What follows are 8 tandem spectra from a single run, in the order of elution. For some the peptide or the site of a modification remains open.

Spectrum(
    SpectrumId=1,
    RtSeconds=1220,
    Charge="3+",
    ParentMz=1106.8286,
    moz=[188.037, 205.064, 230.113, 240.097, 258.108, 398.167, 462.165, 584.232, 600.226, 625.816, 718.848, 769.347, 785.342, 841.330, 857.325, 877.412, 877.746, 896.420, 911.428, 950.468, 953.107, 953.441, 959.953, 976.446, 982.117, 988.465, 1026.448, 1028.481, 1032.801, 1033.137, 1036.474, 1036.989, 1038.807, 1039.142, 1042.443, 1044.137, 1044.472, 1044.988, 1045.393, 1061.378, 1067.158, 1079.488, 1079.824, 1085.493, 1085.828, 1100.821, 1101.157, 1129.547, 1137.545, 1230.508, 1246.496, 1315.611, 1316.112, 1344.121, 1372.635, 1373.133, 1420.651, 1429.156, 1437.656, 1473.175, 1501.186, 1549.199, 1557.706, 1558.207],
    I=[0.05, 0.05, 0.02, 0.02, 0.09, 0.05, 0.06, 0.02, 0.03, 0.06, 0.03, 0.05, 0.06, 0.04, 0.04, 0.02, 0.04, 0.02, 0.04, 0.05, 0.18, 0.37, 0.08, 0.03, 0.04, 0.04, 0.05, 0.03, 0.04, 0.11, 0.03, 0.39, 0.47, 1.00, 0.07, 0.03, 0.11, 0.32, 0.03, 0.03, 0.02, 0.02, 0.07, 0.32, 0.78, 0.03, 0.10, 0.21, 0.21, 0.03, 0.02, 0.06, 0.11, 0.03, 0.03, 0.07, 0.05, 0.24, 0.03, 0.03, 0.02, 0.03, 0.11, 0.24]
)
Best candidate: GM[Oxidation]P[Oxidation]GSP[Oxidation]GGP[Oxidation]GSDGKPGPP[Oxidation]GSQGESGRP[Oxidation]GPP[Oxidation]GPSGPR (0.30)
Identified fragments:
* 950.468 = y10
* 625.816 = y13^2
* 718.848 = y15^2
* 911.428 = y19^2
* 959.953 = y20^2
* 988.465 = y21^2
* 1036.989 = y22^2
* 1129.547 = y24^2
* 1315.611 = y28^2
* 1344.121 = y29^2
* 1372.635 = y30^2
* 1429.156 = y31^2
* 1501.186 = y33^2
* 1557.706 = y34^2
* 1038.807 = y34^3
* 205.064 = b2
* 462.165 = b5
* 1061.378 = b12
* 1246.496 = b14
* 1028.481 = y22-17^2
* 1420.651 = y31-17^2
* 1549.199 = y34-17^2
* 398.167 = b5-64
* 1085.493 = precursor-64^3
* 1100.821 = precursor-18^3
* 1101.157 = precursor-17^3
* 240.097 = int P[Oxidation]GS-18
* 258.108 = int P[Oxidation]GS
* 1039.142 = y34^3+i
* 1085.828 = precursor-64^3+i
* 1316.112 = y28^2+i
* 1373.133 = y30^2+i
* 1558.207 = y34^2+i

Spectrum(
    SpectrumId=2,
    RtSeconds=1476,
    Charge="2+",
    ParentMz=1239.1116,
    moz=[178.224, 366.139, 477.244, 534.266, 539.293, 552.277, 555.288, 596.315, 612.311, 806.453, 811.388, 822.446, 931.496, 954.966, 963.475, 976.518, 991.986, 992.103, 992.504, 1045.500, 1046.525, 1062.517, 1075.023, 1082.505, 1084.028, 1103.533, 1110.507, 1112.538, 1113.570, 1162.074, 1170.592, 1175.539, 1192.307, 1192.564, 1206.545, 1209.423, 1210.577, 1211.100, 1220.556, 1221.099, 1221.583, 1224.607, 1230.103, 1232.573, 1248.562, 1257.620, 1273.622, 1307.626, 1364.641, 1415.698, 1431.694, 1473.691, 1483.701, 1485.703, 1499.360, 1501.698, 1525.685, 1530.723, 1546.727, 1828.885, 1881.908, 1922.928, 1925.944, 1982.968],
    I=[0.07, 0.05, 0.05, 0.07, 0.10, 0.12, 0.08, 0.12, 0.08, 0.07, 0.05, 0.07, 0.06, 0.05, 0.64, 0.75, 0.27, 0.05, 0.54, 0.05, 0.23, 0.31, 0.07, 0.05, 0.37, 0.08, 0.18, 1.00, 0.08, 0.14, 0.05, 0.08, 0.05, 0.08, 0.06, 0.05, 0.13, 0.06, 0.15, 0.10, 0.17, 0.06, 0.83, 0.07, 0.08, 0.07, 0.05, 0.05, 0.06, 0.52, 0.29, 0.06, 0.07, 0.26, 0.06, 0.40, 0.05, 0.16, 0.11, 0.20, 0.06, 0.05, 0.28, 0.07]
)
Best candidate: GPVGPSGPP[Oxidation]GKDGTSGHP[Oxidation]GPIGPP[Oxidation]GPR (0.60)
Identified fragments:
* 539.293 = y5
* 596.315 = y6
* 806.453 = y8
* 976.518 = y10
* 1113.570 = y11
* 1170.592 = y12
* 1257.620 = y13
* 1415.698 = y15
* 1530.723 = y16
* 1828.885 = y19
* 1925.944 = y20
* 963.475 = y20^2
* 1982.968 = y21
* 991.986 = y21^2
* 1084.028 = y23^2
* 1112.538 = y24^2
* 1162.074 = y25^2
* 552.277 = b7
* 1062.517 = b12
* 1307.626 = b15
* 1364.641 = b16
* 1501.698 = b17
* 1881.908 = b21
* 1075.023 = b24^2
* 1103.533 = b25^2
* 954.966 = y20-17^2
* 477.244 = b6-18
* 534.266 = b7-18
* 1045.500 = b12-17
* 1483.701 = b17-18
* 1230.103 = precursor-18^2

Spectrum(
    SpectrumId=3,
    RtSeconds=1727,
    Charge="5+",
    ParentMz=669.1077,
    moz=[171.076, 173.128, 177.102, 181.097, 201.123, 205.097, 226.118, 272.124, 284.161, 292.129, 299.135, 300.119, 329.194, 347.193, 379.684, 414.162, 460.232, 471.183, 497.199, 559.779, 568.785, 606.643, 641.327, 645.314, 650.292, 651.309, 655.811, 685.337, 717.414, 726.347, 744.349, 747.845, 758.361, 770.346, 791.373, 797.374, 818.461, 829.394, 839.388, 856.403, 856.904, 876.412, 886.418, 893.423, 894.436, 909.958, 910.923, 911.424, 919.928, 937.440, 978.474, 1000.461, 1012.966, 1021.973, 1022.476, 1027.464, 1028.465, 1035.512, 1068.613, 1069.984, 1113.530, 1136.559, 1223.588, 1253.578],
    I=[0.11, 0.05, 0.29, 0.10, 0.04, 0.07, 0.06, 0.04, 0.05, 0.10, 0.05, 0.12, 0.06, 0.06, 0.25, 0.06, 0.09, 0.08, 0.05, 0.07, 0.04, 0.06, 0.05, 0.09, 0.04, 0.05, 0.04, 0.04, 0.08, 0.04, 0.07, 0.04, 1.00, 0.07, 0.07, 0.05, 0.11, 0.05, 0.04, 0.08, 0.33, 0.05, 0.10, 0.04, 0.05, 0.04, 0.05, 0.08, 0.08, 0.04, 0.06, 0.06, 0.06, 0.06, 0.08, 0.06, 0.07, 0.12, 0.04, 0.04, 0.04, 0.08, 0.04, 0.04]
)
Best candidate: GFSGLDGAKGDAGPAGP[Oxidation]KGEP[Oxidation]GSP[Oxidation]GENGAP[Oxidation]GQMGPR (0.20) or GFSGLDGAKGDAGP[Oxidation]AGPKGEP[Oxidation]GSP[Oxidation]GENGAP[Oxidation]GQMGPR (0.20)
The peaks do not settle the modification site.
Identified fragments (best match):
* 329.194 = y3
* 460.232 = y4
* 645.314 = y6
* 758.361 = y7
* 379.684 = y7^2
* 829.394 = y8
* 886.418 = y9
* 1000.461 = y10
* 650.292 = y13^2
* 205.097 = b2
* 292.129 = b3
* 651.309 = b15^2
* 893.423 = b20^2
* 1021.973 = b23^2
* 1012.966 = b23-18^2
* 1069.984 = b24-17^2
* 177.102 = a2
* 171.076 = int GP[Oxidation]
* 226.118 = int AGP
* 299.135 = int P[Oxidation]GQ
* 300.119 = int GEP[Oxidation]
* 414.162 = int P[Oxidation]GEN
* 471.183 = int P[Oxidation]GENG
* 1022.476 = b23^2+i

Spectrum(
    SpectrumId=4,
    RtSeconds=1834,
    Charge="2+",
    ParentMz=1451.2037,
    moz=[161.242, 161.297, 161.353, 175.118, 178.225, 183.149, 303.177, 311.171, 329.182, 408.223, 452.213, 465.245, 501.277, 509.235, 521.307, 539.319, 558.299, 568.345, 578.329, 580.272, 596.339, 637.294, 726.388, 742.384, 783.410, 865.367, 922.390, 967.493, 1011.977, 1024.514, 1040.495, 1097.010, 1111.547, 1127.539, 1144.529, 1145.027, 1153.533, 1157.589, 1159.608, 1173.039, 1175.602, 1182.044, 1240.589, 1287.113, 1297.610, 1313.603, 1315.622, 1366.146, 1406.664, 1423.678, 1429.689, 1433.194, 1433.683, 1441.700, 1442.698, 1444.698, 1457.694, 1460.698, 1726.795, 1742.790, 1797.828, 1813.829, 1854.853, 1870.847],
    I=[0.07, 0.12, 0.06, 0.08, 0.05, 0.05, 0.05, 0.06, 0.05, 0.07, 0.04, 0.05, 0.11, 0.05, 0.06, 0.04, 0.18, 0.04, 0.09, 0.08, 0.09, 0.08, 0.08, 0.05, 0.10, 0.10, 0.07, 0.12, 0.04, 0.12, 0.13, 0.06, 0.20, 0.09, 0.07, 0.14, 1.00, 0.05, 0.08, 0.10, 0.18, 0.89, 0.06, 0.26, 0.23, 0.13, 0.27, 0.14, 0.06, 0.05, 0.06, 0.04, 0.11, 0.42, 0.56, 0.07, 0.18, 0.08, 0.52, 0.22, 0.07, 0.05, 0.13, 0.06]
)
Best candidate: unknown

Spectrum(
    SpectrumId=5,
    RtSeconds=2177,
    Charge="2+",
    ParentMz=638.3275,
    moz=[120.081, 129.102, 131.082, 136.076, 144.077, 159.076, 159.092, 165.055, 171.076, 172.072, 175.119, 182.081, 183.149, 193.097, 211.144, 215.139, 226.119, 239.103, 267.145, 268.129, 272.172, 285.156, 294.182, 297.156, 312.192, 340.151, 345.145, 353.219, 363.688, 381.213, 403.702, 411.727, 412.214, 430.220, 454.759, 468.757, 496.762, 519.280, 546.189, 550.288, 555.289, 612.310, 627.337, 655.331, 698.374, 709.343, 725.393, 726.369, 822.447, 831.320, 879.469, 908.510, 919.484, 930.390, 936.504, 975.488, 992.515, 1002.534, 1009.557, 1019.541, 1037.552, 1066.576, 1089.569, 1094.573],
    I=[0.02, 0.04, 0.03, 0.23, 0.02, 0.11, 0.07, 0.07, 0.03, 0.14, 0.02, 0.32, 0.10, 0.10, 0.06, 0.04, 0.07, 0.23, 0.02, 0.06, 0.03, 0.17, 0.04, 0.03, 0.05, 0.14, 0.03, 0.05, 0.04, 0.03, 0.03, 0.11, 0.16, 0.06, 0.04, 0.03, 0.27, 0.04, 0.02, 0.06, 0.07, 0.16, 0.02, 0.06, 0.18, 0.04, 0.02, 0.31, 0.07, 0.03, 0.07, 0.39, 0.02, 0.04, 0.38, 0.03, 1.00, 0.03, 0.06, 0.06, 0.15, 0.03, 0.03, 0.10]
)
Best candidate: WSRPQAPITGY (0.99)
Identified fragments:
* 182.081 = y1
* 239.103 = y2
* 340.151 = y3
* 550.288 = y5
* 1002.534 = y9
* 1089.569 = y10
* 430.220 = b3
* 655.331 = b5
* 726.369 = b6
* 363.688 = b6^2
* 412.214 = b7^2
* 936.504 = b8
* 468.757 = b8^2
* 1037.552 = b9
* 519.280 = b9^2
* 1094.573 = b10
* 709.343 = b6-17
* 403.702 = b7-17^2
* 919.484 = b8-17
* 1019.541 = b9-18
* 627.337 = a5
* 698.374 = a6
* 908.510 = a8
* 1009.557 = a9
* 1066.576 = a10
* 294.182 = int PIT-18
* 297.156 = int PQA
* 312.192 = int PIT
* 136.076 = immonium Y
* 159.092 = immonium W

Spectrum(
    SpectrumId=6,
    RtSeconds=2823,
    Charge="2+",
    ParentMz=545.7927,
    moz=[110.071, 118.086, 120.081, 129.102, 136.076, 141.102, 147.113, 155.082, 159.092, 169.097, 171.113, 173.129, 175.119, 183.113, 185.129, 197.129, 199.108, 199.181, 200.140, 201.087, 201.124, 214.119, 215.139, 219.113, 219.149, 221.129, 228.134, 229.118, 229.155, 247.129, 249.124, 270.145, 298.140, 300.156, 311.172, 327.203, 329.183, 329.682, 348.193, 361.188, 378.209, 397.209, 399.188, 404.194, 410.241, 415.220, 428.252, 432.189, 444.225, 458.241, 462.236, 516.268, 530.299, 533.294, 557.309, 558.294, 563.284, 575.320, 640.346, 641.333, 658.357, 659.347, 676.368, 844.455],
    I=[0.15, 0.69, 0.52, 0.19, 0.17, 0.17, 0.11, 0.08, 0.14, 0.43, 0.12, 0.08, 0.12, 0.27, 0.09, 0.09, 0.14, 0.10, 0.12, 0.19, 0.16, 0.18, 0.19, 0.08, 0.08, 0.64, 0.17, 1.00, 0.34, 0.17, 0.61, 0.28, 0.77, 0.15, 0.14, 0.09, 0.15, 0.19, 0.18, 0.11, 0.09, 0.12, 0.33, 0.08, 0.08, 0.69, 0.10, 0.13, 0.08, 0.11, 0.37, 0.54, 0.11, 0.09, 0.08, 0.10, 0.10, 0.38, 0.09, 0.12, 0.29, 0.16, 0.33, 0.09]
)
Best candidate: TFVNITPAEV (0.99)
Identified fragments:
* 118.086 = y1
* 247.129 = y2
* 415.220 = y4
* 516.268 = y5
* 249.124 = b2
* 348.193 = b3
* 462.236 = b4
* 575.320 = b5
* 676.368 = b6
* 844.455 = b8
* 229.118 = y2-18
* 300.156 = y3-18
* 397.209 = y4-18
* 444.225 = b4-18
* 557.309 = b5-18
* 558.294 = b5-17
* 658.357 = b6-18
* 659.347 = b6-17
* 221.129 = a2
* 141.102 = int PA-28
* 169.097 = int PA
* 171.113 = int TP-28
* 197.129 = int IT-18
* 199.108 = int TP
* 200.140 = int NI-28
* 201.087 = int AE
* 214.119 = int VN
* 215.139 = int IT
* 228.134 = int NI
* 270.145 = int TPA
* 298.140 = int PAE
* 311.172 = int NIT-18
* 327.203 = int VNI
* 329.183 = int NIT
* 361.188 = int FVN
* 399.188 = int TPAE
* 428.252 = int VNIT
* 120.081 = immonium F

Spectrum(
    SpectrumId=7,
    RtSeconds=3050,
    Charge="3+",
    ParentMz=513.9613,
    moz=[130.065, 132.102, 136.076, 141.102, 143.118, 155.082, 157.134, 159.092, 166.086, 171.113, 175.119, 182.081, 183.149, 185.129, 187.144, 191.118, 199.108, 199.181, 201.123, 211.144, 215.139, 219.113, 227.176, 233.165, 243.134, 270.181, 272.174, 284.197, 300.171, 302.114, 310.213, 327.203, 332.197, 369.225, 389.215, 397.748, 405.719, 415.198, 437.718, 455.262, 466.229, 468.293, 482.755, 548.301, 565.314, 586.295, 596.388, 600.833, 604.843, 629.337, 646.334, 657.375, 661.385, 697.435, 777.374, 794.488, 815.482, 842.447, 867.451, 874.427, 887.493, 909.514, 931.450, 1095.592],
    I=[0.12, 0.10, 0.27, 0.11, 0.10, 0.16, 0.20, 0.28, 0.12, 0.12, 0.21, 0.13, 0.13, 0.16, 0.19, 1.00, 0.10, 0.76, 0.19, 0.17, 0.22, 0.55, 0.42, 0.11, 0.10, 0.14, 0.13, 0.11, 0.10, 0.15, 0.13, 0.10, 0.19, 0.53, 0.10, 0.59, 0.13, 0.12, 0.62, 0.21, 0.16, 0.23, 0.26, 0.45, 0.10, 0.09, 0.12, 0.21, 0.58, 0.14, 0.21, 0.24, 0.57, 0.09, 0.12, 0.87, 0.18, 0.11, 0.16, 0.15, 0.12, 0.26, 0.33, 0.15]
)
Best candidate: AFLLWDPTKVPPR (0.99)
Identified fragments:
* 175.119 = y1
* 272.174 = y2
* 369.225 = y3
* 468.293 = y4
* 596.388 = y5
* 697.435 = y6
* 794.488 = y7
* 397.748 = y7^2
* 909.514 = y8
* 455.262 = y8^2
* 1095.592 = y9
* 548.301 = y9^2
* 604.843 = y10^2
* 661.385 = y11^2
* 219.113 = b2
* 332.197 = b3
* 191.118 = a2
* 171.113 = int PT-28
* 199.108 = int PT
* 199.181 = int LL-28
* 227.176 = int LL
* 300.171 = int LW
* 302.114 = int WD
* 327.203 = int PTK
* 415.198 = int LWD
* 159.092 = immonium W

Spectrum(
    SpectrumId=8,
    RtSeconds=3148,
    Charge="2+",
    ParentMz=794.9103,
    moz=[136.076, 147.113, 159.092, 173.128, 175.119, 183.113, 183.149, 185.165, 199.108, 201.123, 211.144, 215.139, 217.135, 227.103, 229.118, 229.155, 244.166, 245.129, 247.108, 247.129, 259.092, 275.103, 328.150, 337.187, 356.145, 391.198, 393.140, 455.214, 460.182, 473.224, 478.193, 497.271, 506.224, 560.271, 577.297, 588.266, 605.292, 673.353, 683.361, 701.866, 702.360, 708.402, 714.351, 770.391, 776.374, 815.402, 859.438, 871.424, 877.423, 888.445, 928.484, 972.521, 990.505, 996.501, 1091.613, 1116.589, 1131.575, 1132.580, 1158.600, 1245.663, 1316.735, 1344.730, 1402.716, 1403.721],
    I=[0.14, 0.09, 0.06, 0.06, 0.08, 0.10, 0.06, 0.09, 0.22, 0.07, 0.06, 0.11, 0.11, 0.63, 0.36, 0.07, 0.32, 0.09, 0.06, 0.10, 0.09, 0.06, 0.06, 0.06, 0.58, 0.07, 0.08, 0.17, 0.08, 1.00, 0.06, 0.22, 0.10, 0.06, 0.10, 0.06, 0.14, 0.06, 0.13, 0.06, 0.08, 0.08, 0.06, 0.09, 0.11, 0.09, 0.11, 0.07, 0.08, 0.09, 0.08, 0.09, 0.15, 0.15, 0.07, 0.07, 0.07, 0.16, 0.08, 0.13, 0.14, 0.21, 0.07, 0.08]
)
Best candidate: VLDNYLTSPLPEEV (0.90)
Identified fragments:
* 247.129 = y2
* 473.224 = y4
* 683.361 = y6
* 770.391 = y7
* 605.292 = b5
* 1116.589 = b10
* 229.118 = y2-18
* 455.214 = y4-18
* 588.266 = b5-17
* 888.445 = b8-18
* 185.165 = a2
* 577.297 = a5
* 356.145 = int PEE
* 391.198 = int NYL
* 393.140 = int DNY
* 506.224 = int LDNY
* 136.076 = immonium Y

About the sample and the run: Sample origin: Homo sapiens. Protein cleavage by trypsin. Measured on Orbitrap Fusion Lumos (HCD).